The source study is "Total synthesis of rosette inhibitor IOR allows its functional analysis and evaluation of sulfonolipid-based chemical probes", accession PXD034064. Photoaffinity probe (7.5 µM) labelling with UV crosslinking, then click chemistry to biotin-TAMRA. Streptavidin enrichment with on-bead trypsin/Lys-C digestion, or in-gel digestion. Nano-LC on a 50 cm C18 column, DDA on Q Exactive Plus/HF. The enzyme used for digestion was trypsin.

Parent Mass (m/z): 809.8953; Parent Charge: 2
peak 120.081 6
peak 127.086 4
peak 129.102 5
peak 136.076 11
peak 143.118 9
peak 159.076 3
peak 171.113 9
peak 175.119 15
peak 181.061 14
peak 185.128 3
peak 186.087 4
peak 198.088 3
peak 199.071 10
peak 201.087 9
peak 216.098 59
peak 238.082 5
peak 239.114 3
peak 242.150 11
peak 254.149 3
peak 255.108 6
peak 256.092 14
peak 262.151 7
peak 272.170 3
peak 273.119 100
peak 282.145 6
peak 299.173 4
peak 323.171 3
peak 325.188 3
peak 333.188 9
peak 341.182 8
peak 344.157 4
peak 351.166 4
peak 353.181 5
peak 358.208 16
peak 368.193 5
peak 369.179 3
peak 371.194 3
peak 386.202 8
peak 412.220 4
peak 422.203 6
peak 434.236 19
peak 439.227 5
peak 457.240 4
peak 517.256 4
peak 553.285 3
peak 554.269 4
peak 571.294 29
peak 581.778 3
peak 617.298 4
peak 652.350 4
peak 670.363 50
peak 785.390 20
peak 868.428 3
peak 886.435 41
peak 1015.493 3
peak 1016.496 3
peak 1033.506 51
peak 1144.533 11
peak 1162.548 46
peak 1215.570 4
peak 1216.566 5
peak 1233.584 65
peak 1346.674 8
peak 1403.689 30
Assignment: SQGLAEFTDVHTASR [99%]
Modifications: none; Chemical formula: C68H107N21O25; Calculated mass: 1617.7747 Da; Matched intensity: 89%; Source protein: RRM domain-containing protein (PTSG_05929, F2UD70); Position in protein: 53-67; Species: Salpingoeca rosetta; Measured neutral mass: 1617.776 Da
Ions assigned: [(175.119, "y1"), (262.151, "y2"), (333.188, "y3"), (434.236, "y4"), (571.294, "y5"), (670.363, "y6"), (785.390, "y7"), (886.435, "y8"), (1033.506, "y9"), (517.256, "y9++"), (1162.548, "y10"), (581.778, "y10++"), (1233.584, "y11"), (617.298, "y11++"), (1346.674, "y12"), (1403.689, "y13"), (216.098, "b2"), (273.119, "b3"), (386.202, "b4"), (457.240, "b5"), (553.285, "y5-H2O"), (554.269, "y5-NH3"), (652.350, "y6-H2O"), (868.428, "y8-H2O"), (1015.493, "y9-H2O"), (1144.533, "y10-H2O"), (1215.570, "y11-H2O"), (1216.566, "y11-NH3"), (198.088, "b2-H2O"), (199.071, "b2-NH3"), (255.108, "b3-H2O"), (256.092, "b3-NH3"), (368.193, "b4-H2O"), (369.179, "b4-NH3"), (439.227, "b5-H2O"), (358.208, "a4"), (143.118, "internal GL-CO"), (159.076, "internal AS"), (171.113, "internal GL"), (185.128, "internal LA"), (186.087, "internal QG"), (201.087, "internal AE"), (239.114, "internal HT"), (242.150, "internal GLA"), (299.173, "internal QGL"), (371.194, "internal GLAE"), (120.081, "Imm-F"), (1016.496, "y9-H2O M+1")]